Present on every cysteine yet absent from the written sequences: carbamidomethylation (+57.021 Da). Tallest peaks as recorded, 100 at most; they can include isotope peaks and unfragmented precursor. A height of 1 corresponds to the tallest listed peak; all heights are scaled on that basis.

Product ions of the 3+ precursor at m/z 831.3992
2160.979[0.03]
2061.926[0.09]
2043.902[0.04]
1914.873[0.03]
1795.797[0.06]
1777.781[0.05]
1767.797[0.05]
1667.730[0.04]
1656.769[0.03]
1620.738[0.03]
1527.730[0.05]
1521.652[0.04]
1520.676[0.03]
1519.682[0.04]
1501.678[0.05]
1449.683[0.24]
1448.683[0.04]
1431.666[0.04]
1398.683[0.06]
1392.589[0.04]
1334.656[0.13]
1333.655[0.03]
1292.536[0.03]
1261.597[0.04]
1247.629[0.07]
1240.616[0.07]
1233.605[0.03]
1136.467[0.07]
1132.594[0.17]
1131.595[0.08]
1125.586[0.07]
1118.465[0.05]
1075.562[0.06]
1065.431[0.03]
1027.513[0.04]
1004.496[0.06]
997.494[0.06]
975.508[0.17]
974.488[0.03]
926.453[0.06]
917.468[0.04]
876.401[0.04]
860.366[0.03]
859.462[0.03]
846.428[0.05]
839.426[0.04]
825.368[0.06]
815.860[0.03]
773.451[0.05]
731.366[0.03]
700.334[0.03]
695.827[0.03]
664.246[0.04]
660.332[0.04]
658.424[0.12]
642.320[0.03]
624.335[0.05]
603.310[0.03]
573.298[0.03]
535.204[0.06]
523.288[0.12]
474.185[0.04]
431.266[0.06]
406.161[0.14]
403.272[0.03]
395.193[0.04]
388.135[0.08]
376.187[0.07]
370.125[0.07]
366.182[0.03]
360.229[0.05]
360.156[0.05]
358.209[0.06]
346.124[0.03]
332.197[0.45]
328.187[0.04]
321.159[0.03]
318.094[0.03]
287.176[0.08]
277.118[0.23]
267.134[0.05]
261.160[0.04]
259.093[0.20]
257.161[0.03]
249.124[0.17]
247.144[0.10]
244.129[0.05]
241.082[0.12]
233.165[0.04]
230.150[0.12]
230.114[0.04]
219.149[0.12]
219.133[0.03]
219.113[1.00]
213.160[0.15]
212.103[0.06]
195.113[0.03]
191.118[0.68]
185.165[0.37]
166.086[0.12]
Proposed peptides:
1) AFIVFEEEESADKASSQTKQTF | near certain
Precursor error: +0.1 ppm
Matched intensity: 67%
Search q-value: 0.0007
Protein match: RRM domain-containing protein (sqd-1, Q4W5P0)
Peak assignments: 166.086 is y1, 185.165 is internal-IV-CO, 191.118 is a2, 212.103 is internal-QT-H2O, 213.160 is internal-IV, 219.113 is b2, 219.149 is internal-VF-CO, 230.114 is internal-QT, 230.150 is internal-TK, 233.165 is internal-FI-CO, 241.082 is internal-EE-H2O, 244.129 is internal-DK, 247.144 is internal-VF, 249.124 is y2-H2O, 257.161 is internal-KQ, 259.093 is internal-EE, 261.160 is internal-FI, 267.134 is y2, 277.118 is internal-FE, 332.197 is b3, 346.124 is internal-EES, 358.209 is internal-QTK, 360.229 is internal-FIV, 370.125 is internal-EEE-H2O, 376.187 is internal-VFE, 388.135 is internal-EEE, 395.193 is y3, 403.272 is a4, 406.161 is internal-FEE, 431.266 is b4, 523.288 is y4, 535.204 is internal-FEEE, 624.335 is y5, 839.426 is y7, 926.453 is y8, 997.494 is y9, 1125.586 is y10, 1240.616 is y11, 1398.683 is y13, 1527.730 is y14, 1656.769 is y15, 1767.797 is y16-H2O, 1914.873 is y17, 2043.902 is y18-H2O, 2061.926 is y18, 2160.979 is y19

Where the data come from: The sample analysed here came from Caenorhabditis elegans. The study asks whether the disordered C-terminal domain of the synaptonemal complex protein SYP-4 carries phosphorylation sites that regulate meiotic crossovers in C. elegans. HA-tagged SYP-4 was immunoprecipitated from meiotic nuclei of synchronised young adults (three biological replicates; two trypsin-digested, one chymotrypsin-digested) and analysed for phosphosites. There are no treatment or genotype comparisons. Proteolysis: chymotrypsin.